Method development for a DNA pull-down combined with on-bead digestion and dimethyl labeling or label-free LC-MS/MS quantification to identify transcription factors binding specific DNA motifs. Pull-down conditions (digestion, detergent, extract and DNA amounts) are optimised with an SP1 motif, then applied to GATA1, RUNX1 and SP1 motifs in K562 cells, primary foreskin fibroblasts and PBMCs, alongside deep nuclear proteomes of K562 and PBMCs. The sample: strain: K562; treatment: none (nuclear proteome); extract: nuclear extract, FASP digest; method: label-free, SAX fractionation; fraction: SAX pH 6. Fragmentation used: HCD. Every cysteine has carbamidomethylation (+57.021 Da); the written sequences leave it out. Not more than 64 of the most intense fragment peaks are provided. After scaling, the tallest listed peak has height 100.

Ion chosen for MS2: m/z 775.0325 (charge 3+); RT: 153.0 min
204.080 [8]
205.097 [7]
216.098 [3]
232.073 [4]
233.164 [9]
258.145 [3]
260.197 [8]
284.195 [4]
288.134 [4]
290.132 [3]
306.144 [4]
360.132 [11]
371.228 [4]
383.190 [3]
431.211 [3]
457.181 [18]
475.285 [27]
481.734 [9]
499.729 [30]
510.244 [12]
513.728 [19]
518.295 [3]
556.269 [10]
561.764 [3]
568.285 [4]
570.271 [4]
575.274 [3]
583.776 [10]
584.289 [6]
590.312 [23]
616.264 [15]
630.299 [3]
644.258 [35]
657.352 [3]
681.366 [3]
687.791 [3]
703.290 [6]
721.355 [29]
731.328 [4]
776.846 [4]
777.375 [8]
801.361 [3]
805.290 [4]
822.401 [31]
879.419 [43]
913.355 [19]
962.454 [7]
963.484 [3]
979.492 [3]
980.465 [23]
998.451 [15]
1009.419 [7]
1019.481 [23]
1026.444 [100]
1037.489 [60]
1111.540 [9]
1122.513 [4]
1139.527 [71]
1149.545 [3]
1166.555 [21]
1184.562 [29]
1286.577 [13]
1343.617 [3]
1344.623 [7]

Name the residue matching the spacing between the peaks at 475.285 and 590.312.
The spacing of 115.027 matches aspartate (D), whose residue mass is 115.027.

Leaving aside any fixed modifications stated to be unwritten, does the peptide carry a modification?
None.

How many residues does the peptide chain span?
Number of residues: 21.

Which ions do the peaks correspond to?
y2+ (260.197), y4+ (475.285), y5+ (590.312), y6+ (721.355), y7+ (822.401), y8+ (879.419), y9+ (980.465), y10+ (1037.489), y11+ (1184.562), b2+ (232.073), b3+ (360.132), b5+ (644.258), b8+ (913.355), b8++ (457.181), b9+ (1026.444), b9++ (513.728), b10+ (1139.527), b10++ (570.271), b11+ (1286.577), b12+ (1343.617), y3-NH3+ (371.228), y8-H2O++ (431.211), y9-H2O+ (962.454), y9-H2O++ (481.734), y10-H2O+ (1019.481), y10-H2O++ (510.244), y11-H2O+ (1166.555), y11-H2O++ (583.776), b9-NH3+ (1009.419), b10-NH3+ (1122.513), b10-NH3++ (561.764), a2+ (204.080), a5+ (616.264), a9+ (998.451), internal FG (205.097), internal SQ (216.098), internal GLI (284.195), internal FGT-H2O (288.134), internal FGT (306.144), internal PDGL (383.190)

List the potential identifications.
CAQFHPDGLIFGTGTMDSQIK, almost certain

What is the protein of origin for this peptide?
Pre-mRNA-processing factor 19 (PRPF19, Q9UMS4), residues 355 to 375.

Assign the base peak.
The peak at m/z 1026.444 is b9+: the first 9 residues (CAQFHPDGL), charge 1+.

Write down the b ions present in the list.
b2, b3, b5, b8, b9, b10, b11 and b12.

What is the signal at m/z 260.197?
Assignment for m/z 260.197: y2+, i.e. the last 2 residues (IK), charge 1+.